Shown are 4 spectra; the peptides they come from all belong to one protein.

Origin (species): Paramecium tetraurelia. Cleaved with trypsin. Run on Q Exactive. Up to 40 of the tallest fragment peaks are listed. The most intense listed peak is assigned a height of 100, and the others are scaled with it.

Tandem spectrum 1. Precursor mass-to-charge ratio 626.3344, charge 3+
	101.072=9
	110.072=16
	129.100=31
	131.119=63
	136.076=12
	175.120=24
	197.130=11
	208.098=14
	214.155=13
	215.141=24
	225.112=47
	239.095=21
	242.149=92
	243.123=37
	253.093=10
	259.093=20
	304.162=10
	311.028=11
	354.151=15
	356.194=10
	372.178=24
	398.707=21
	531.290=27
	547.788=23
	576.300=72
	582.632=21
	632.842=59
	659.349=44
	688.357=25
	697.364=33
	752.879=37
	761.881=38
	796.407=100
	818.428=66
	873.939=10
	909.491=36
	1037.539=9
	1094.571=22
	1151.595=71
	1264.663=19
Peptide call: LQLEELGGQIHQNIER
Confidence in the match: 99%
Peak assignments: 101.07 is imm. Q; 110.07 is imm. H; 175.12 is y1; 214.16 is a2; 242.15 is b2; 259.09 is int. EE; 304.16 is y2; 356.19 is int. QNI; 372.18 is int. LEE; 398.71 is y6++; 531.29 is y4; 547.79 is y9++; 576.30 is y10++; 632.84 is y11++; 659.35 is y5; 688.36 is y12-H2O++; 697.36 is y12++; 752.88 is y13-H2O++; 761.88 is y13++; 796.41 is y6; 818.43 is y14++; 873.94 is y15-NH3++; 909.49 is y7; 1037.54 is y8; 1094.57 is y9; 1151.60 is y10

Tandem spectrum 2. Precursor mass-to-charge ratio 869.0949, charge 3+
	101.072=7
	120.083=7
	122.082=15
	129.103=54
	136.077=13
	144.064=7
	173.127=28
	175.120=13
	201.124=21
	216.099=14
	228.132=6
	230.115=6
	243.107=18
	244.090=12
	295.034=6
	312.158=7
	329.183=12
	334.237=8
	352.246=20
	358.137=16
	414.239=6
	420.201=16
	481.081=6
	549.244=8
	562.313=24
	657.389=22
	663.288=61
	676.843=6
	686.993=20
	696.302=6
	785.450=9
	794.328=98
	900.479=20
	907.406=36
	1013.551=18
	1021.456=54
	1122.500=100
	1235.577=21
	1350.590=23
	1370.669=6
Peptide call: SLKTQVQDLNQDITNLMNENMR
Confidence in the match: 99%
Peak assignments: 173.13 is a2; 175.12 is y1; 201.12 is b2; 216.10 is int. TN; 228.13 is int. QV; 230.12 is int. TQ; 243.11 is int. NQ; 244.09 is int. QD; 329.18 is int. TQV; 358.14 is int. NQD; 420.20 is y3; 549.24 is y4; 657.39 is b6; 663.29 is y5; 676.84 is b12-H2O++; 785.45 is b7; 794.33 is y6; 900.48 is b8; 907.41 is y7; 1013.55 is b9; 1021.46 is y8; 1122.50 is y9; 1235.58 is y10; 1350.59 is y11; 1370.67 is b12

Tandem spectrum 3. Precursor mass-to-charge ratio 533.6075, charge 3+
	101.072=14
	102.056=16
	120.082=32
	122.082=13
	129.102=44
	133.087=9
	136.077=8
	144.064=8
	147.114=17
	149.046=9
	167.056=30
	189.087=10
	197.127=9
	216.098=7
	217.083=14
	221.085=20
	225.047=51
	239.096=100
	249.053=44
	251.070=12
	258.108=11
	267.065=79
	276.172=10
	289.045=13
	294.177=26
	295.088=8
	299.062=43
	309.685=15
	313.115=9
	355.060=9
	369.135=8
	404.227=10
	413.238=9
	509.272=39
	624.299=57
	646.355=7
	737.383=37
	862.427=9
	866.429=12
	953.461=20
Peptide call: FKQEISELDSQFK
Confidence in the match: 99%
Peak assignments: 101.07 is imm. Q; 102.06 is imm. E; 120.08 is imm. F; 129.10 is y1-H2O; 147.11 is y1; 276.17 is b2; 294.18 is y2; 404.23 is b3; 509.27 is y4; 624.30 is y5; 646.36 is b5; 737.38 is y6; 862.43 is b7; 866.43 is y7; 953.46 is y8

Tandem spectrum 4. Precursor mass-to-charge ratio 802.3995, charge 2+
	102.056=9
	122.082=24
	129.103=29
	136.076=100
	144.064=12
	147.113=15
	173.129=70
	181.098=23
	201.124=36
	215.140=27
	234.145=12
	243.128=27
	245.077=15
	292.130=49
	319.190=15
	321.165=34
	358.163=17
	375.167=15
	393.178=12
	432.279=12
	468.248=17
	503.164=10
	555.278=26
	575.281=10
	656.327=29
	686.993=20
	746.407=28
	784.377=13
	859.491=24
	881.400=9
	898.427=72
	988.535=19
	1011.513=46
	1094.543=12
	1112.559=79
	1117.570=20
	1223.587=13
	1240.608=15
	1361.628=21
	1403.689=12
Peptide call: SIYQTINQTSFSSK
Confidence in the match: 99%
Peak assignments: 129.10 is y1-H2O; 136.08 is imm. Y; 147.11 is y1; 173.13 is a2; 201.12 is b2; 215.14 is int. TI; 234.15 is y2; 292.13 is int. YQ; 375.17 is int. YQT-H2O; 393.18 is int. YQT; 468.25 is y4; 555.28 is y5; 575.28 is b5-H2O; 656.33 is y6; 784.38 is y7; 881.40 is y8-NH3; 898.43 is y8; 1011.51 is y9; 1094.54 is y10-H2O; 1112.56 is y10; 1223.59 is y11-NH3; 1240.61 is y11; 1403.69 is y12

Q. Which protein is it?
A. Uncharacterized protein (GSPATT00014527001, A0D964).

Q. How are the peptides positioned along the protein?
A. SLKTQVQDLNQDITNLMNENMR (219-240), FKQEISELDSQFK (317-329), LQLEELGGQIHQNIER (418-433), SIYQTINQTSFSSK (434-447).

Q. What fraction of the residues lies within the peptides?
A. Together they cover 65 out of 460 residues (14%).